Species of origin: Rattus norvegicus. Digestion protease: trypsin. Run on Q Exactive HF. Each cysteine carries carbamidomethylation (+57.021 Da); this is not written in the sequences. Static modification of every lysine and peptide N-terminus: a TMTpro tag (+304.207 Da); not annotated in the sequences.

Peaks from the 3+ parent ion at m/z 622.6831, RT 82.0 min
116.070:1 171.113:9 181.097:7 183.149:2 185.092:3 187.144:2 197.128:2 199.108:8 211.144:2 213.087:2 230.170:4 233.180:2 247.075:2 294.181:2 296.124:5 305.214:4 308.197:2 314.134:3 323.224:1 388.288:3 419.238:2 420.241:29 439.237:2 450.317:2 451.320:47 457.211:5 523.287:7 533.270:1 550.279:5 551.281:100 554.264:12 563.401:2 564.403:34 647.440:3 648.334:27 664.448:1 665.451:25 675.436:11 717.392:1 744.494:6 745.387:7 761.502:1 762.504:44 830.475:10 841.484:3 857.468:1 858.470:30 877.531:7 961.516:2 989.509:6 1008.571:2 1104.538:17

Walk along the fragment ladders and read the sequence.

The precursor sits at m/z 622.6831 with charge 3+, so the neutral mass is 1865.027 Da.

y ions: C-terminus first, starting mass water plus a proton (19.018):
y1 451.320: +432.302 = K(+304.21)
y2 564.403: +113.083 = L/I
y3 665.451: +101.048 = T
y4 762.504: +97.053 = P
y5 877.531: +115.027 = D
y6 1008.571: +131.040 = M
Step from the last y ion to MH+: 857.46 = an unresolved gap

Reading from the N-terminal end, the b series starts at a proton (1.007):
b1 420.241: +419.234 = D with the terminal +304.21
b2 551.281: +131.040 = M
b3 648.334: +97.053 = P
b4 745.387: +97.053 = P
b5 858.470: +113.083 = L/I
b6 989.509: +131.039 = M
b7 1104.538: +115.029 = D

The matched peptide is DMPPLMDPTLK, calculated mass 1865.029 Da. The mass differences alone cannot distinguish L from I.

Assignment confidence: 0.99
What each peak is:
171.113  internal PT-CO
181.097  internal PT-H2O
183.149  internal PL-CO
185.092  internal DP-CO
199.108  internal PT
211.144  internal PL
213.087  internal DP
247.075  internal MD
296.124  internal DPT-H2O
305.214  cleaved tag
308.197  internal PPL
314.134  internal DPT
420.241  b1
439.237  internal MPPL
451.320  y1
457.211  internal PLMD
523.287  a2
533.270  b2-H2O
551.281  b2
554.264  internal PPLMD
564.403  y2
647.440  y3-H2O
648.334  b3
665.451  y3
717.392  a4
744.494  y4-H2O
745.387  b4
762.504  y4
830.475  a5
858.470  b5
877.531  y5
961.516  a6
989.509  b6
1008.571  y6
1104.538  b7